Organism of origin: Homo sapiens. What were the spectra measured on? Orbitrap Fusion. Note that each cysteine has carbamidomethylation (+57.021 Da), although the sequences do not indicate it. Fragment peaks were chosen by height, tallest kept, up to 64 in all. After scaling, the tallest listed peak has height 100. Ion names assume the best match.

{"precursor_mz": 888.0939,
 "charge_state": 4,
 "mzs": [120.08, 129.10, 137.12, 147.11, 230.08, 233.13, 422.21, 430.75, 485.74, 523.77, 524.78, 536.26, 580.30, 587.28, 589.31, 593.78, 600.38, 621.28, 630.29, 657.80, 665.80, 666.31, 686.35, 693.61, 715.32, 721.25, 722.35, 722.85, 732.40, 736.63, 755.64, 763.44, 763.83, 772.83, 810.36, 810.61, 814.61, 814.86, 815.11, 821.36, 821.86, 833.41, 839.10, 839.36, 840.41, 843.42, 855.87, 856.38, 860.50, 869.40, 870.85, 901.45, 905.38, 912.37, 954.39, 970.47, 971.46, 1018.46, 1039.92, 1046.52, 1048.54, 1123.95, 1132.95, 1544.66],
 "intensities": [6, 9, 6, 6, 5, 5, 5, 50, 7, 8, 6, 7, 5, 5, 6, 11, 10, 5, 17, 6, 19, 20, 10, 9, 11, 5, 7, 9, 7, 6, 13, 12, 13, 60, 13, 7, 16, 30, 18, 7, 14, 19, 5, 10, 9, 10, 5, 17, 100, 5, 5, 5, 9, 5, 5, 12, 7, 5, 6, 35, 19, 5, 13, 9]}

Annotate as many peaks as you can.
860.50 → y7
772.83 → b13++
430.75 → y7++
833.41 → b7
763.83 → b13-H2O++
970.47 → b8
763.44 → y6
715.32 → b12++
593.78 → b10++
600.38 → y5
686.35 → b6
1544.66 → b13
129.10 → y1-H2O
971.46 → b8 isotope
485.74 → b8++
536.26 → b9++
821.36 → b14++
524.78 → y9++
147.11 → y1
120.08 → immonium F
589.31 → y10++
657.80 → b11++
855.87 → b15-H3PO4++
580.30 → y10-H2O++
587.28 → b5

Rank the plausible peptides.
{"SVRDEVFHTDQDDPS(ph)S(ph)S(ph)DDEGMPYTRPVK": "firm, 99%"}

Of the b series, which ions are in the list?
b5, b6, b7, b8, b9, b10, b11, b12, b13 and b14.

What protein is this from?
WD repeat-containing protein 44 (WDR44, Q5JSH3), residues 456 to 484.